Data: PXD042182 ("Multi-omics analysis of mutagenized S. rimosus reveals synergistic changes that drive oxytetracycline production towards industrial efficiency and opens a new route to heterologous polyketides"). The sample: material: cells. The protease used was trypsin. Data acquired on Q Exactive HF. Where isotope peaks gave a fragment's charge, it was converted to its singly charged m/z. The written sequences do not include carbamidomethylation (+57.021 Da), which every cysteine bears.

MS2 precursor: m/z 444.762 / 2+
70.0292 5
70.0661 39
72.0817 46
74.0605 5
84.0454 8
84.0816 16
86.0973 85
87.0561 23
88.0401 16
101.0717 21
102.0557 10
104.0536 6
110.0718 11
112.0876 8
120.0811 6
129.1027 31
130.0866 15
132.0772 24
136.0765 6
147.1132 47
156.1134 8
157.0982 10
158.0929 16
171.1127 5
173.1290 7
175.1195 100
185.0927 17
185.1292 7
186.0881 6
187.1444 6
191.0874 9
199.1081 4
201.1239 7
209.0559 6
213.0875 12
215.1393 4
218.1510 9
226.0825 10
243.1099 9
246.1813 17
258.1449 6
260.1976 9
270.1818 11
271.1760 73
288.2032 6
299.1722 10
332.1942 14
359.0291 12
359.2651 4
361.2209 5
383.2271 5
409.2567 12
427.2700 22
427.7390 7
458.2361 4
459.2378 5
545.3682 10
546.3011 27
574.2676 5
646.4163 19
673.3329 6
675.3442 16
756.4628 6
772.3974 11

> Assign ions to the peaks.
147.1132 = y_1, 246.1813 = y_2, 359.2651 = y_3, 545.3682 = y_5, 646.4163 = y_6, 243.1099 = b_2, 129.1027 = y_1-H2O, 130.0866 = y_1-NH3, 215.1393 = y_4-NH3++, 756.4628 = y_7-H2O, 226.0825 = b_2-NH3, 87.0561 = a_1, 72.0817 = imm. V, 74.0605 = imm. T, 84.0454 = imm. Q-NH3, 84.0816 = imm. K-NH3, 86.0973 = imm. L/I, 101.0717 = imm. Q

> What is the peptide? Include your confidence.
1. NQTVSLVK | 0.98

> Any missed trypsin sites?
Missed cleavages: none.

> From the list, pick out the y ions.
y1, y2, y3, y5 and y6.